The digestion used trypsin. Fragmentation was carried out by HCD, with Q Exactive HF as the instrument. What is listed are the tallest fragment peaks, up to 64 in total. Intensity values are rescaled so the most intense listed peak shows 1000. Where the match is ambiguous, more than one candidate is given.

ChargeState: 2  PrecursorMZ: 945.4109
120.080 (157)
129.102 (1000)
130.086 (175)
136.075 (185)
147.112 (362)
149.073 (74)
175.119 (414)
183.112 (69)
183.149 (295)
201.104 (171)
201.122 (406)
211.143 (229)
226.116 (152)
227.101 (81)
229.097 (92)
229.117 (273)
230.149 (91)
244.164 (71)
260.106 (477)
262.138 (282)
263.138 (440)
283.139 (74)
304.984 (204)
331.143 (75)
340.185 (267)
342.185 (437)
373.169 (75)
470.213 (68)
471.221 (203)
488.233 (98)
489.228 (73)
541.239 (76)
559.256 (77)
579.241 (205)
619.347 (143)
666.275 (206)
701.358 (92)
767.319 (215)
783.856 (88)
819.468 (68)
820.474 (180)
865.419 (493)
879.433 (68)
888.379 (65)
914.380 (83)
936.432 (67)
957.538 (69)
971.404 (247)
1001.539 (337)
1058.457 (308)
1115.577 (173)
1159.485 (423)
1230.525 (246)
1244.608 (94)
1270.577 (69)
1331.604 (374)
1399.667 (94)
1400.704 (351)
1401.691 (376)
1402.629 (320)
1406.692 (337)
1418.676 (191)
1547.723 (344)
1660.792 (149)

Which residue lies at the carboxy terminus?
It is lysine (K).

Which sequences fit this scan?
EVMQATATSGFTSGMEDK (prob. 99%)

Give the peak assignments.
147.11 is y1, 262.14 is y2, 579.24 is y5, 666.28 is y6, 767.32 is y7, 914.38 is y8, 971.40 is y9, 1058.46 is y10, 1159.49 is y11, 1230.53 is y12, 1402.63 is y14, 229.12 is b2, 559.26 is b5, 129.10 is y1-H2O, 130.09 is y1-NH3, 373.17 is y3-H2O, 470.21 is b4-H2O, 541.24 is b5-H2O, 201.12 is a2, 331.14 is int. MQA, 120.08 is imm F

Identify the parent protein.
WW domain-containing adapter protein with coiled-coil (Wac, Q924H7), residues 190 to 207.

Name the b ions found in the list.
b2 and b5.

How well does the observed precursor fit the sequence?
By calculation the m/z is 945.4164, which means an error of -5.8 ppm.

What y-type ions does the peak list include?
y1, y2, y5, y6, y7, y8, y9, y10, y11, y12 and y14.